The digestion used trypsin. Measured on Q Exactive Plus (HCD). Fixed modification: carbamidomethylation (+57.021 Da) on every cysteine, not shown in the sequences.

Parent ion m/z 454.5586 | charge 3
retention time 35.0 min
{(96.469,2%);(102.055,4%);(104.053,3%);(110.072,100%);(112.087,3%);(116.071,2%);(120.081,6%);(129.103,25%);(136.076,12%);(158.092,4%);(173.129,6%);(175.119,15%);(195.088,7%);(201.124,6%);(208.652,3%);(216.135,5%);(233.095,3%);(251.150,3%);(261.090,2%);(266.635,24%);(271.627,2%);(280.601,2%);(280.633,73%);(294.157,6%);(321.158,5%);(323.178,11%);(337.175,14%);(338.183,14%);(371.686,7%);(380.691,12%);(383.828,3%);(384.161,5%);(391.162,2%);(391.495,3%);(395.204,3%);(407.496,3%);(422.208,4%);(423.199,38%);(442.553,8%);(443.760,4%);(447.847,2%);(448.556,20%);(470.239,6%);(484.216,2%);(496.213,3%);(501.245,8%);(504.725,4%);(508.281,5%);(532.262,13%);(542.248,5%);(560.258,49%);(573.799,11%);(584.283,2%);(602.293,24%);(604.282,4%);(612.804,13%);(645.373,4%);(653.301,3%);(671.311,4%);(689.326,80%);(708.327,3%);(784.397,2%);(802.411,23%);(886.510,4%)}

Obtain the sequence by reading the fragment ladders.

Precursor m/z 454.5586 at 3+ works out to 1360.654 Da neutral mass.

y ladder as read from the C-terminus, with water plus a proton (19.018) as the base:
y1 175.119: +156.101 = R
y2 338.183: +163.064 = Y
y3 501.245: +163.062 = Y
y4 602.293: +101.048 = T
y5 689.326: +87.033 = S
y6 802.411: +113.085 = L/I
Difference between MH+ and the last y ion: 559.25 = a gap of unknown composition

Here is the b series, read from the N-terminus and starting from a proton (1.007):
b2 195.088: +194.081 = possibly G + H
b3 294.157: +99.069 = V
b4 423.199: +129.042 = E
b5 560.258: +137.059 = H

Together the steps give [gap 194.081]VEHLSTYYR, with each open stretch written as its mass. I and L are not distinguished.

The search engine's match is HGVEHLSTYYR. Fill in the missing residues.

- HG: calculated 194.080, observed 194.081
Whole peptide: calculated 1360.652 Da, measured 1360.654.

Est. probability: 99%
Matched peaks:
110.072: H immonium
689.326: y5
280.633: b5^2+
560.258: b5
423.199: b4
602.293: y4
802.411: y6
448.556: precursor-H2O^3+
175.119: y1
337.175: b6^2+
338.183: y2
612.804: y10^2+
532.262: a5
380.691: b7^2+
136.076: Y immonium
501.245: y3
195.088: b2
371.686: b7-H2O^2+
294.157: b3
173.129: LS-CO internal
470.239: y7^2+
201.124: LS internal
542.248: b5-H2O
321.158: y2-NH3
102.055: E immonium
158.092: y1-NH3
422.208: b8-H2O^2+
671.311: y5-H2O
112.087: R-NH3 immonium
251.150: HL internal
395.204: a4
784.397: y6-H2O
584.283: y4-H2O
484.216: y3-NH3
271.627: b5-H2O^2+